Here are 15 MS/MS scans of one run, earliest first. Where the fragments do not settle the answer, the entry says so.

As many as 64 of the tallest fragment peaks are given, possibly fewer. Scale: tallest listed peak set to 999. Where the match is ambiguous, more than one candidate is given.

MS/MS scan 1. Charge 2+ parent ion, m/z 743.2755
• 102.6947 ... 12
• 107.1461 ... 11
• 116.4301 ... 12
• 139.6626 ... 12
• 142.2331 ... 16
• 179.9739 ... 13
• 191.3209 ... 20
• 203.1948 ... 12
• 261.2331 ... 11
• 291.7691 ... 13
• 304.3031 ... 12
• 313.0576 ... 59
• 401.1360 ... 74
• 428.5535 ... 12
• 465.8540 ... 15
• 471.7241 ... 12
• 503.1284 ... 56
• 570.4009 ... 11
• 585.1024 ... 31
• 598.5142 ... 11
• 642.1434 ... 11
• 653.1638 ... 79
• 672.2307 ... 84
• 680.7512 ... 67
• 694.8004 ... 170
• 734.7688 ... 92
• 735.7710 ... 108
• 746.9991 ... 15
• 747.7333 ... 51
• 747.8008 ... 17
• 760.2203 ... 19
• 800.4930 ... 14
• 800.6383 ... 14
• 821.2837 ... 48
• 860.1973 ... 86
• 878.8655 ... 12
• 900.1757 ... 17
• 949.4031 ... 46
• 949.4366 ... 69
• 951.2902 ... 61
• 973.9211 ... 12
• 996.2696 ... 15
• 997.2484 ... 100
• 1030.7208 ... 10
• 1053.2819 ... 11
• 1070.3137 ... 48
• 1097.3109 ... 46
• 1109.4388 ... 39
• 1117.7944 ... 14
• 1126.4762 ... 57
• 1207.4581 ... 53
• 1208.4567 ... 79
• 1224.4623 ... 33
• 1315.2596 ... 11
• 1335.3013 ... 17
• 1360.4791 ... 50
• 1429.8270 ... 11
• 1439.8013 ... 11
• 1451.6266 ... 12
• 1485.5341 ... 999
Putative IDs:
1) C(cam)TDC(cam)DY(ph)TTNKK - 45%
2) C(cam)TDC(cam)DYTT(ph)NKK - 25%
3) C(cam)TDC(cam)DYT(ph)TNKK - 20%
Observed mass: 1484.536 Da
Labelled peaks for the leading candidate: 949.4031 = y7, 1109.4388 = y8, 1224.4623 = y9, 1097.3109 = b8, 734.7688 = parent-NH3²⁺, 1485.5341 = parent

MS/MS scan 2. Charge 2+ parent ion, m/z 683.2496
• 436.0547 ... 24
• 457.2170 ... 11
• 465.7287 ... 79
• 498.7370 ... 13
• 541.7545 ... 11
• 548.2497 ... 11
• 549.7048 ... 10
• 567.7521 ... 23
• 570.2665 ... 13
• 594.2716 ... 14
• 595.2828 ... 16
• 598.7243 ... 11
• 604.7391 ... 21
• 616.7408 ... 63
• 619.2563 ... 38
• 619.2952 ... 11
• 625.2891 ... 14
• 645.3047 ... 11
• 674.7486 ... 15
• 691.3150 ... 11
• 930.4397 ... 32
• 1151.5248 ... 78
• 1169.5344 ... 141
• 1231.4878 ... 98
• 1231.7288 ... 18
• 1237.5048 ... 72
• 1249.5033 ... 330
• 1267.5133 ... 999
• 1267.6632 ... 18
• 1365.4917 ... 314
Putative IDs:
1) S(ph)ST(ph)PRESPC(cam)GK - 40%
2) S(ph)S(ph)TPRESPC(cam)GK - 10%
3) SS(ph)T(ph)PRESPC(cam)GK - 10%
Observed mass: 1364.485 Da
Labelled peaks for the leading candidate: 548.2497 = y5, 930.4397 = y8, 465.7287 = y8²⁺, 436.0547 = b3, 457.2170 = y8-NH3²⁺, 674.7486 = parent-NH3²⁺, 1365.4917 = parent

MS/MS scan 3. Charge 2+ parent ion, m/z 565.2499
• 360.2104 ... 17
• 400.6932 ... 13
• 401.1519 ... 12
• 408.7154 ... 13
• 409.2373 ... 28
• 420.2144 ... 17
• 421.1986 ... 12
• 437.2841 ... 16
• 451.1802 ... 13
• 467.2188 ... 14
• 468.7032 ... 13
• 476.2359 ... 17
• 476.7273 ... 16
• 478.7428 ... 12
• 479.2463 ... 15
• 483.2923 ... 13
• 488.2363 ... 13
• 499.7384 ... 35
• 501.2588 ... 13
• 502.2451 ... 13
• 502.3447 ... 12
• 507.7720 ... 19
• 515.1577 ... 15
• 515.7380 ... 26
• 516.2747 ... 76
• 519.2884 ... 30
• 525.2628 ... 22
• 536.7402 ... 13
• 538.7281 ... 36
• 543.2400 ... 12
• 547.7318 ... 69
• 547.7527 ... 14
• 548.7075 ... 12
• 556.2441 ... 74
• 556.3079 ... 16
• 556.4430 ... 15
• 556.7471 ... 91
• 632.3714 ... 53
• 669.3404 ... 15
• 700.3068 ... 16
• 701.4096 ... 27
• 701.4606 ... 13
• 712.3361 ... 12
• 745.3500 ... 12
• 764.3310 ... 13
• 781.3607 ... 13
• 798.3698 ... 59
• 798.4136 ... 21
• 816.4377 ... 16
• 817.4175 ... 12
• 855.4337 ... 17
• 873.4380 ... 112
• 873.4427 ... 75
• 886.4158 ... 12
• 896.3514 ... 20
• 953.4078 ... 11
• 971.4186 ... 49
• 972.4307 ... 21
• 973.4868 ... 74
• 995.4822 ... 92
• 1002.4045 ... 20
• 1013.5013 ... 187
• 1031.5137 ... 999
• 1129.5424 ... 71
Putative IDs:
1) GTGDS(ph)LRESK - 90%
Share of listed intensity explained: 17%
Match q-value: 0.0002
Observed mass: 1128.485 Da
Labelled peaks: 519.2884 = y4, 632.3714 = y5, 971.4186 = y8, 536.7402 = y9²⁺, 896.3514 = b8, 781.3607 = y6-H2O, 408.7154 = y7-H3PO4²⁺, 873.4427 = y8-H3PO4, 953.4078 = y8-H2O, 798.3698 = b8-H3PO4, 556.2441 = parent-H2O²⁺, 556.7471 = parent-H2O²⁺ M+1

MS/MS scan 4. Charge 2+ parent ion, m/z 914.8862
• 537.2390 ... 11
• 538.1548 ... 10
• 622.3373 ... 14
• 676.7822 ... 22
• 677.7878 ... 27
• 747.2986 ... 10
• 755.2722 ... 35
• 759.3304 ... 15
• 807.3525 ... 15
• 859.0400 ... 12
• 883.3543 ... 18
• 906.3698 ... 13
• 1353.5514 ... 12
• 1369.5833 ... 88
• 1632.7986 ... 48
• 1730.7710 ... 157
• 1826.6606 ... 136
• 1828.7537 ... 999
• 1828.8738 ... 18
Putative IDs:
1) S(ph)KSDGEAKPEPSPS(ph)PR - 20%
2) S(ph)KSDGEAKPEPS(ph)PSPR - 15%
3) SKS(ph)DGEAKPEPSPS(ph)PR - 15%
4) SKS(ph)DGEAKPEPS(ph)PSPR - 10%
Observed mass: 1827.758 Da
Labelled peaks for the leading candidate: 755.2722 = b7, 883.3543 = b8, 622.3373 = y6-H3PO4, 538.1548 = b5-NH3, 906.3698 = parent-NH3²⁺, 1828.7537 = parent

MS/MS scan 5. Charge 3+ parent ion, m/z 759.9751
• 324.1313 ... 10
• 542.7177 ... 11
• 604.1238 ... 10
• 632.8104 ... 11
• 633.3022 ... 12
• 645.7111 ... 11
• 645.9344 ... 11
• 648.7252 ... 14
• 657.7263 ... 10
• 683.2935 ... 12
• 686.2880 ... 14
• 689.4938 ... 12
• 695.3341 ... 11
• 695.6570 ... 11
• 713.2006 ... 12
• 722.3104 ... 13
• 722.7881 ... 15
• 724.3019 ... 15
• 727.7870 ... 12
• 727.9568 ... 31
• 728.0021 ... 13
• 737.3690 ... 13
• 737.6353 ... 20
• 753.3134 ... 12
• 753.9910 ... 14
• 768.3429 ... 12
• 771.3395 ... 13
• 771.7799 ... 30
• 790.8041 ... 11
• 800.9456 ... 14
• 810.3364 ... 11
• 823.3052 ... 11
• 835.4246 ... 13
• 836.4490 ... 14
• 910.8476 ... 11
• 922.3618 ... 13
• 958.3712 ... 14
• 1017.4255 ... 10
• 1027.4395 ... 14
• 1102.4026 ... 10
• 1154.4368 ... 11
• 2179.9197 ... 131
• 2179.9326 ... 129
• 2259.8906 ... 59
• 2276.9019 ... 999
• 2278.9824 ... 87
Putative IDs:
1) KS(ph)EAGHASS(ph)PDSEVTSLC(cam)QK - 25%
2) KSEAGHASS(ph)PDS(ph)EVTSLC(cam)QK - 20%
3) KSEAGHAS(ph)S(ph)PDSEVTSLC(cam)QK - 20%
4) KS(ph)EAGHASSPDS(ph)EVTSLC(cam)QK - 10%
Observed mass: 2276.903 Da
Labelled peaks for the leading candidate: 835.4246 = y7, 657.7263 = b12²⁺, 771.7799 = b14²⁺, 922.3618 = b17²⁺, 648.7252 = b12-H2O²⁺, 722.7881 = b14-H3PO4²⁺, 1017.4255 = b19-H3PO4²⁺

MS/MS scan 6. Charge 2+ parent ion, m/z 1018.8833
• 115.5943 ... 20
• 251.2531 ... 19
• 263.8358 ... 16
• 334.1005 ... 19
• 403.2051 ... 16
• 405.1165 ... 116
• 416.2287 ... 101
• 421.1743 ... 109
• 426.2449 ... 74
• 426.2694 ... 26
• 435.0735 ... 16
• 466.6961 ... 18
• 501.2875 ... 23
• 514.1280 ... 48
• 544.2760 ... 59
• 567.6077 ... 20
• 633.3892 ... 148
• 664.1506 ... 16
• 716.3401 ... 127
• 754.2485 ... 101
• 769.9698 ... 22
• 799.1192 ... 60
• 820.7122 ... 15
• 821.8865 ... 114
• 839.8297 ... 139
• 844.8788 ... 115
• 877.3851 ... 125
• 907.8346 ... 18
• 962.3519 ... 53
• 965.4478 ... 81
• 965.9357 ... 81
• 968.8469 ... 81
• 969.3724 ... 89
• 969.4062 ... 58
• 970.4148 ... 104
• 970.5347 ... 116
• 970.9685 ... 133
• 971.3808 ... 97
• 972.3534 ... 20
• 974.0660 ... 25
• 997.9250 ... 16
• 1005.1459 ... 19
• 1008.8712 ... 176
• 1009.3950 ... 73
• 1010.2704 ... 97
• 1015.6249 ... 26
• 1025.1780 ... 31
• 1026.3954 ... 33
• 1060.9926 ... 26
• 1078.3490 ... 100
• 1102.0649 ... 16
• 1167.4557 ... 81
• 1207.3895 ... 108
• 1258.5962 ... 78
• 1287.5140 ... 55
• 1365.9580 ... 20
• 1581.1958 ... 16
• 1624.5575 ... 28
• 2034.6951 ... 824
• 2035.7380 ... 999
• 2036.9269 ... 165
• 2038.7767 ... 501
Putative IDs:
1) AYADSY(ph)YYEDGDQPGSR - 35%
2) AYADSYYY(ph)EDGDQPGSR - 25%
3) AYADSYY(ph)YEDGDQPGSR - 20%
4) AYADS(ph)YYYEDGDQPGSR - 5%
Observed mass: 2035.752 Da
Labelled peaks for the leading candidate: 416.2287 = y4, 544.2760 = y5, 716.3401 = y7, 421.1743 = b4

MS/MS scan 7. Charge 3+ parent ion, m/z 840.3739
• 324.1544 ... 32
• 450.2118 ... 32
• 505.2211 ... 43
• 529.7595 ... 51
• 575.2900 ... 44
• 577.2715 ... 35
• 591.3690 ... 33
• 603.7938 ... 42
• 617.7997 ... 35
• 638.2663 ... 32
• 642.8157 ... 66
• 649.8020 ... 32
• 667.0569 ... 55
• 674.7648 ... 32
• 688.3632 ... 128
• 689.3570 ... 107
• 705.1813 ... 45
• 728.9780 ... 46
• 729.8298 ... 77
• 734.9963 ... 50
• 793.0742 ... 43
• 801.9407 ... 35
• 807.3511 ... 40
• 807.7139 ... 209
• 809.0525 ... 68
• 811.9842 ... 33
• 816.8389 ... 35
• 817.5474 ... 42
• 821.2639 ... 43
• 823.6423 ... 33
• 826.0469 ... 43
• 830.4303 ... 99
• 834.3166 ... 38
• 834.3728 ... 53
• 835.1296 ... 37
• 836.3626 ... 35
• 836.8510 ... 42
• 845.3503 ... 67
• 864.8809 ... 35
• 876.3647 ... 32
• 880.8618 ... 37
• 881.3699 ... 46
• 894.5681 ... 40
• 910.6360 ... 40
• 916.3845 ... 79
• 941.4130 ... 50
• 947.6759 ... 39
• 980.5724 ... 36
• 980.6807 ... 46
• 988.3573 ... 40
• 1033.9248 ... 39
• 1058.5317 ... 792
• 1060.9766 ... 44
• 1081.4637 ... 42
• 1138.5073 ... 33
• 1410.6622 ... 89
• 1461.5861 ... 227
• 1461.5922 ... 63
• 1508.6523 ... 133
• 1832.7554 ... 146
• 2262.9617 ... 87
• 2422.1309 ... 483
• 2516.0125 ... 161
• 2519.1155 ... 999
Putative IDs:
1) ARGPEEEEIGS(ph)PEPMAAPASASQK - 90%
Share of listed intensity explained: 51%
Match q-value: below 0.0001
Observed mass: 2518.100 Da
Labelled peaks: 688.3632 = y7, 830.4303 = y9, 1058.5317 = y11, 529.7595 = y11²⁺, 642.8157 = y13²⁺, 1508.6523 = y15, 1461.5922 = b13, 845.3503 = b15²⁺, 880.8618 = b16²⁺, 916.3845 = b17²⁺, 1410.6622 = y15-H3PO4, 881.3699 = b8-NH3, 617.7997 = b12-H3PO4²⁺, 807.7139 = parent-H3PO4³⁺, 834.3728 = parent-H2O³⁺, 2519.1155 = parent, 324.1544 = int(PEP)

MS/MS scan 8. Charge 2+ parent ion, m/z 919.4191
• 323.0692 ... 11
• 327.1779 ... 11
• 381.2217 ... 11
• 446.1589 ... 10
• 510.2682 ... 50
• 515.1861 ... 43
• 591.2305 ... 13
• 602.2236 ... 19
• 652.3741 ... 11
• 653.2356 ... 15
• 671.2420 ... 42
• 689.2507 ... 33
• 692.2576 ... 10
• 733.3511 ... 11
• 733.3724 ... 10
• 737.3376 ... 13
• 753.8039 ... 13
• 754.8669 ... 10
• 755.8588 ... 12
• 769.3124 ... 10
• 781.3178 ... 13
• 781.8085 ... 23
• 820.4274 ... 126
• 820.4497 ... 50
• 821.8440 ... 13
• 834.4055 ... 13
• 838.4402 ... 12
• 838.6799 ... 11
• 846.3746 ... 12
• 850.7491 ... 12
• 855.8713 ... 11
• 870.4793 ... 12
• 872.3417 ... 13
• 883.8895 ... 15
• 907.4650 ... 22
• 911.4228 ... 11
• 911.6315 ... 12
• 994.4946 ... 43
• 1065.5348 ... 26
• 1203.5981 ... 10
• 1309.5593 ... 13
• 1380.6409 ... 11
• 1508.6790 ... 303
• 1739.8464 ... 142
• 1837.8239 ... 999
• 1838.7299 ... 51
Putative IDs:
1) TRS(ph)PS(ph)PTLGESLAPHK - 60%
2) TRS(ph)PSPT(ph)LGESLAPHK - 15%
3) T(ph)RSPS(ph)PTLGESLAPHK - 10%
Observed mass: 1836.824 Da
Labelled peaks for the leading candidate: 381.2217 = y3, 652.3741 = y6, 838.4402 = y8, 846.3746 = b15²⁺, 820.4274 = y8-H2O, 327.1779 = b3-H3PO4, 591.2305 = b5-H3PO4, 769.3124 = b14-NH3²⁺, 1837.8239 = parent

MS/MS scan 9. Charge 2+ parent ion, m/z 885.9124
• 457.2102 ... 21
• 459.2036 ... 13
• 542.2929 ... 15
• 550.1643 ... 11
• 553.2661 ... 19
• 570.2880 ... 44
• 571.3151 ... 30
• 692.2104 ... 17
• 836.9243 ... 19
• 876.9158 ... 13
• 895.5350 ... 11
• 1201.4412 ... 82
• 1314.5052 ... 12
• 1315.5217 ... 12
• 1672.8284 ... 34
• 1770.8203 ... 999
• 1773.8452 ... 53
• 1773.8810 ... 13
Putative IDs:
1) NYGY(ph)NPSPVKPEGLR - 45%
2) NY(ph)GYNPSPVKPEGLR - 10%
Observed mass: 1769.810 Da
Labelled peaks for the leading candidate: 571.3151 = y5, 895.5350 = y8, 692.2104 = b5, 836.9243 = parent-H3PO4²⁺, 876.9158 = parent-H2O²⁺, 1770.8203 = parent

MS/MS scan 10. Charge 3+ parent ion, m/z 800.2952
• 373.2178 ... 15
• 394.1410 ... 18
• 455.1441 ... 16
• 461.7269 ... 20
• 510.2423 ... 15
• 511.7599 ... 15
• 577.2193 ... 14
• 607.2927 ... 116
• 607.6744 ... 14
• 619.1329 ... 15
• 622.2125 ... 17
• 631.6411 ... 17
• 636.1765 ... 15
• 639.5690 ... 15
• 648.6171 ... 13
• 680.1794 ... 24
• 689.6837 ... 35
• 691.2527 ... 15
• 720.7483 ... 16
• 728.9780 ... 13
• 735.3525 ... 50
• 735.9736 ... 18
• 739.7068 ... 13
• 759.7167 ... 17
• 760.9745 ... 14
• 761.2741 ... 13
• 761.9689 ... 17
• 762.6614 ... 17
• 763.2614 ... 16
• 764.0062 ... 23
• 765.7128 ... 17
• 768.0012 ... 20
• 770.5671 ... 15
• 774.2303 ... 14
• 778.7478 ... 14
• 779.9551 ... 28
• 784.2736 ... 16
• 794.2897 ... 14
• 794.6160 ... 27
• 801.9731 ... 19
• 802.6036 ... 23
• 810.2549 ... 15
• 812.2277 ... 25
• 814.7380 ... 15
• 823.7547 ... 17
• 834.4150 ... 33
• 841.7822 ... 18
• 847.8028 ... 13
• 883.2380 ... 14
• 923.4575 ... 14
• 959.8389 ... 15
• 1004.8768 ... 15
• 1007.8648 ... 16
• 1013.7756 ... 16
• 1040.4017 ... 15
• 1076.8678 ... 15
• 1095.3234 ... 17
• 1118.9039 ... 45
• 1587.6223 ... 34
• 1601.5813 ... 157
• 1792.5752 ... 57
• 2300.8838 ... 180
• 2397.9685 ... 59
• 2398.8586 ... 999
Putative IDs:
1) Y(ph)GGDSDHPS(ph)DGETSVQPMMTK - 20%
2) YGGDS(ph)DHPSDGET(ph)SVQPMMTK - 20%
3) YGGDS(ph)DHPSDGETS(ph)VQPMMTK - 15%
4) YGGDS(ph)DHPS(ph)DGETSVQPMMTK - 15%
Observed mass: 2397.864 Da
Labelled peaks for the leading candidate: 510.2423 = y4, 607.2927 = y5, 735.3525 = y6, 834.4150 = y7, 511.7599 = y9²⁺, 1587.6223 = y14, 812.2277 = b7, 455.1441 = b8²⁺, 739.7068 = b13²⁺, 1792.5752 = b16, 680.1794 = b12-H2O²⁺, 774.2303 = b14-H2O²⁺, 823.7547 = b15-H2O²⁺, 847.8028 = b16-H3PO4²⁺, 794.2897 = parent-H2O³⁺, 794.6160 = parent-NH3³⁺, 2398.8586 = parent

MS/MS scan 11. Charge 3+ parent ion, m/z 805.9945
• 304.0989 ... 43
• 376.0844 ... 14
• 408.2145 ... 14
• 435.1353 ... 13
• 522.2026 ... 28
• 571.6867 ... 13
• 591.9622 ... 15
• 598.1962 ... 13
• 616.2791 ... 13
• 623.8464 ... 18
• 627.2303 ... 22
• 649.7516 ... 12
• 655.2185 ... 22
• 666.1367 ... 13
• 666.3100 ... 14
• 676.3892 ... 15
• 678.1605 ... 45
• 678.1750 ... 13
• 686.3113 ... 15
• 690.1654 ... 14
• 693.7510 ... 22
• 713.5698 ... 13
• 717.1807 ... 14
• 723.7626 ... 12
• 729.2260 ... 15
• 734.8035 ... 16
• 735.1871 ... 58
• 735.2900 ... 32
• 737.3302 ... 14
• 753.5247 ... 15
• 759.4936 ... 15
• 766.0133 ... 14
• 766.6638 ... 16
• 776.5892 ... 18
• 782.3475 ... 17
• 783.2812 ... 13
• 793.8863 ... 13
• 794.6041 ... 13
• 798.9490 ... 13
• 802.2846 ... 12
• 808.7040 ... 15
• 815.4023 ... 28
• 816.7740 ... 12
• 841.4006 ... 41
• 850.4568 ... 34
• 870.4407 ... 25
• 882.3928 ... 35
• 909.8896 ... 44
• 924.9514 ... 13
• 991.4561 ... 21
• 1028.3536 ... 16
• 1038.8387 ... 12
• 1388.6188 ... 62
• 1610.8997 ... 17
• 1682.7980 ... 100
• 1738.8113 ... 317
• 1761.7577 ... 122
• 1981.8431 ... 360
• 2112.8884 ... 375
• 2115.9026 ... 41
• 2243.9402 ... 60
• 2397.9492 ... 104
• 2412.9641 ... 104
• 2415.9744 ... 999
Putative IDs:
1) DGMMY(ph)GPPVGTYHDPSAQEAGR - 90%
Share of listed intensity explained: 66%
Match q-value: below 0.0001
Observed mass: 2414.962 Da
Labelled peaks: 815.4023 = y8, 666.3100 = y12²⁺, 1388.6188 = y13, 841.4006 = y16²⁺, 1738.8113 = y17, 1981.8431 = y18, 2112.8884 = y19, 2243.9402 = y20, 304.0989 = b3, 435.1353 = b4, 678.1605 = b5, 735.1871 = b6, 1028.3536 = b9, 717.1807 = b6-H2O, 2415.9744 = parent

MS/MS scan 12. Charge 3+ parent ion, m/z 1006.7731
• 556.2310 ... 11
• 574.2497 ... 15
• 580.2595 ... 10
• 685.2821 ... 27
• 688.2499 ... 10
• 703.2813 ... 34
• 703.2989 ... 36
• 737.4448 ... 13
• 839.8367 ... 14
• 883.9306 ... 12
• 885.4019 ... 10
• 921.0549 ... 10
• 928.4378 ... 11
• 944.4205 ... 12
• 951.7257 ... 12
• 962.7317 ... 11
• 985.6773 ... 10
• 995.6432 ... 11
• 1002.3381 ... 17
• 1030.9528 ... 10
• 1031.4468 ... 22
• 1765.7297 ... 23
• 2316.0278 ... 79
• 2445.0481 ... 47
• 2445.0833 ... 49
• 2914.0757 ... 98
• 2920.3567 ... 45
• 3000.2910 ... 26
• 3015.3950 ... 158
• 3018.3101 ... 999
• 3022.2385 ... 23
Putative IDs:
1) TSADAQEPASPVVSPQQS(ph)PPTS(ph)PHTWR - 30%
2) TSADAQEPASPVVSPQQSPPTS(ph)PHT(ph)WR - 5%
3) TSADAQEPASPVVSPQQS(ph)PPTSPHT(ph)WR - 5%
4) TSADAQEPASPVVSPQQSPPT(ph)S(ph)PHTWR - 5%
Observed mass: 3017.297 Da
Labelled peaks for the leading candidate: 839.8367 = y13²⁺, 1765.7297 = y14, 1030.9528 = y17²⁺, 2316.0278 = y20, 2445.0481 = y21, 574.2497 = b6, 703.2813 = b7, 556.2310 = b6-H2O, 685.2821 = b7-H2O, 3018.3101 = parent, 1031.4468 = y17²⁺ M+1

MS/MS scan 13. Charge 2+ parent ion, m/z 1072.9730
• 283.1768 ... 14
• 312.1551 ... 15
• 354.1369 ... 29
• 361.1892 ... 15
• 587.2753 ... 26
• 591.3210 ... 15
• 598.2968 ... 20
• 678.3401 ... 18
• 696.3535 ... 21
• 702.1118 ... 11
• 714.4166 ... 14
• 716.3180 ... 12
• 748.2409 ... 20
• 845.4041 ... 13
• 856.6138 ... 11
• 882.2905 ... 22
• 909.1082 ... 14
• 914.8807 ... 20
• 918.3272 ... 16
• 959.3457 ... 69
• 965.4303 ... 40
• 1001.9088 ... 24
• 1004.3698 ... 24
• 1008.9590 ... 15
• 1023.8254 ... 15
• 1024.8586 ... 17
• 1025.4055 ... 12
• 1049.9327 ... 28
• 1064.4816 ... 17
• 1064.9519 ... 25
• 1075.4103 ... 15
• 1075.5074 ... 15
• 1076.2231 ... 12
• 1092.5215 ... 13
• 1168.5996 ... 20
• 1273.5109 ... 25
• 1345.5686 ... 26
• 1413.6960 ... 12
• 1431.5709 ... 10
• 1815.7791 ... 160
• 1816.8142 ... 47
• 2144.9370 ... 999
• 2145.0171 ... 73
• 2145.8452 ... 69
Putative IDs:
1) ESLPSTVSANSLY(ph)EPEGER - 90%
Share of listed intensity explained: 63%
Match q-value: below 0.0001
Observed mass: 2143.931 Da
Labelled peaks: 587.2753 = y5, 716.3180 = y6, 959.3457 = y7, 1273.5109 = y10, 1431.5709 = y12, 1815.7791 = y16, 312.1551 = b3-H2O, 696.3535 = b7-H2O, 2144.9370 = parent

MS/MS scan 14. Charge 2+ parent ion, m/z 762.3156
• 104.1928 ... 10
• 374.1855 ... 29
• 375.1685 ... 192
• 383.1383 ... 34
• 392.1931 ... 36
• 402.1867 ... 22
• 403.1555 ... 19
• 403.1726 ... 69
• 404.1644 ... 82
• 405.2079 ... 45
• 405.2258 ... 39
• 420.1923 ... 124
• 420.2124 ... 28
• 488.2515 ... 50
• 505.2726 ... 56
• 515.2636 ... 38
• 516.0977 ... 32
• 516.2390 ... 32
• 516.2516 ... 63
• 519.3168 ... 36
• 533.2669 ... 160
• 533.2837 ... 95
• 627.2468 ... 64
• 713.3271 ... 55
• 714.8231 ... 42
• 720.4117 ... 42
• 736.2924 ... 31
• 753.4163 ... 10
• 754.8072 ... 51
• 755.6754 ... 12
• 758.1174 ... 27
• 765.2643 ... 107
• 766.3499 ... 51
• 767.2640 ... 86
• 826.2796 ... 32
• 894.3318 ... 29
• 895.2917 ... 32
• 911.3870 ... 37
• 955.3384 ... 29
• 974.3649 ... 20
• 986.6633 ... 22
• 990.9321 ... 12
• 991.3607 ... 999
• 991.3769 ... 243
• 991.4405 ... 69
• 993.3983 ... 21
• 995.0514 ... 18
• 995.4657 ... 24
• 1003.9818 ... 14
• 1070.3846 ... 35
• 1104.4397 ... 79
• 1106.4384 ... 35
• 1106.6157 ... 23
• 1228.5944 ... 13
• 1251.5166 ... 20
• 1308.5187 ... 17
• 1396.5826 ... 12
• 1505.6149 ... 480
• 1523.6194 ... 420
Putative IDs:
1) QSGFLPESMY(ph)ER - 90%
Share of listed intensity explained: 46%
Observed mass: 1522.617 Da
Labelled peaks: 765.2643 = y5, 991.3607 = y7, 1104.4397 = y8, 1251.5166 = y9, 1308.5187 = y10, 420.1923 = b4, 533.2669 = b5, 403.1555 = b4-NH3, 515.2636 = b5-H2O, 516.2390 = b5-NH3, 392.1931 = a4, 713.3271 = parent-H3PO4²⁺, 1523.6194 = parent

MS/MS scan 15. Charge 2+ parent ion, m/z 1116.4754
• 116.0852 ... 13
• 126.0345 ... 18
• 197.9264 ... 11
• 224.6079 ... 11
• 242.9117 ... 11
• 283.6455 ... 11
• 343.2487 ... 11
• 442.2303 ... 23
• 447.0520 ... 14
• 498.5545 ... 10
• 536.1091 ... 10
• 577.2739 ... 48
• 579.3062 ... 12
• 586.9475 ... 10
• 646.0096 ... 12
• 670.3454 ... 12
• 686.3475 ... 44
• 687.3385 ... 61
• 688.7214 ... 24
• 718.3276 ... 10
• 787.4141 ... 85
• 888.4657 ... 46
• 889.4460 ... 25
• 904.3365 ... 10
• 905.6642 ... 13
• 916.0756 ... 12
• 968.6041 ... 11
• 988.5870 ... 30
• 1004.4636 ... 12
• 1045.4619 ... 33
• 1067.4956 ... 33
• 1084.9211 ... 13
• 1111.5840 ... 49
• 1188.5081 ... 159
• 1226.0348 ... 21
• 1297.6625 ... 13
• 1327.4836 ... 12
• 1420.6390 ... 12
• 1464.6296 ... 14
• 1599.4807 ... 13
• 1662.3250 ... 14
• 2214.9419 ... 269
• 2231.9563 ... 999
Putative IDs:
1) GASLEEVNDEGY(ph)TPLMEAAR - 85%
Share of listed intensity explained: 63%
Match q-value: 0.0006
Observed mass: 2230.936 Da
Labelled peaks: 577.2739 = y5, 787.4141 = y7, 888.4657 = y8, 1188.5081 = y10, 686.3475 = b7, 1327.4836 = b12-NH3, 1067.4956 = parent-H3PO4²⁺, 2231.9563 = parent

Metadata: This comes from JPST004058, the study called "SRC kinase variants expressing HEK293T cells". The sample was taken from Homo sapiens. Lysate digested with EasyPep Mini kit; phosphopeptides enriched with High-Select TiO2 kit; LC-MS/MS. Recorded for this sample: strain: HEK293T; material: cell lysate; extract: TiO2 phosphopeptide enrichment. Enzyme: trypsin.